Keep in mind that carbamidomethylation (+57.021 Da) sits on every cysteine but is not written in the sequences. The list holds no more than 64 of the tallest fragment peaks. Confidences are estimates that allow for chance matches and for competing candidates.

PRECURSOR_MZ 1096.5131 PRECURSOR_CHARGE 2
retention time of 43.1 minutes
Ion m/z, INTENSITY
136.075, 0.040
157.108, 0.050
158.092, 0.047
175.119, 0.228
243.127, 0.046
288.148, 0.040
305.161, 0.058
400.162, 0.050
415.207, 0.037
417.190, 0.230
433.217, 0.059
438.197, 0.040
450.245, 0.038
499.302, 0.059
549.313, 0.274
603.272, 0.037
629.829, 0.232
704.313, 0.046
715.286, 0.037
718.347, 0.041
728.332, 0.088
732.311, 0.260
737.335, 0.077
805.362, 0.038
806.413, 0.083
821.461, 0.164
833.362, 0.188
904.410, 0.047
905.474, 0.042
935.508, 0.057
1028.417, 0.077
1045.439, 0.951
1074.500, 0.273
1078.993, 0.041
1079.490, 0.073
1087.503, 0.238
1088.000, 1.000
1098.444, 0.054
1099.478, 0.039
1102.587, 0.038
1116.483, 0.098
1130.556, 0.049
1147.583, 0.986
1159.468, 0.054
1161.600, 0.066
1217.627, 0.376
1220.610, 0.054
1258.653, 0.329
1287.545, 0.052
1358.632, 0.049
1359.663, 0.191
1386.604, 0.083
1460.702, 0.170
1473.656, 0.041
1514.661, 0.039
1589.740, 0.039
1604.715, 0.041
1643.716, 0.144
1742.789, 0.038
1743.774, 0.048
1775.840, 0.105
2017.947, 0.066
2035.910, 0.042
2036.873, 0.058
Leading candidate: RMEWETPDNQVGAEVQFR
Conf.: 0.99
Elemental formula: C94H142N28O31S
Monoisotopic mass: 2191.0117 Da
Share of listed intensity explained: 69%
Bond coverage: 14 of 17
Neutral mass: 2191.012 Da
Order not fixed by the main ion series: P7-D8, G12-A13, Q16-F17
Ion assignments:
y1 175.119
y3 450.245
y4 549.313
y7 806.413
y8 905.474
y10 1147.583
y12 1359.663
y13 1460.702
y14 1589.740
y15 1775.840
y17 2035.910
b2 288.148
b3 417.190
b4 603.272
b5 732.311
b6 833.362
b8 1045.439
b9 1159.468
b10 1287.545
b11 1386.604
b13 1514.661
b14 1643.716
b15 1742.789
y1-H2O 157.108
y1-NH3 158.092
y2-NH3 305.161
y3-NH3 433.217
y10-NH3 1130.556
b3-NH3 400.162
b5-NH3 715.286
b8-NH3 1028.417
a5 704.313
a6 805.362
parent-H2O^2 1087.503
parent-NH3^2 1088.000

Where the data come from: The biological source of the sample is Homo sapiens. Acquired with HCD fragmentation.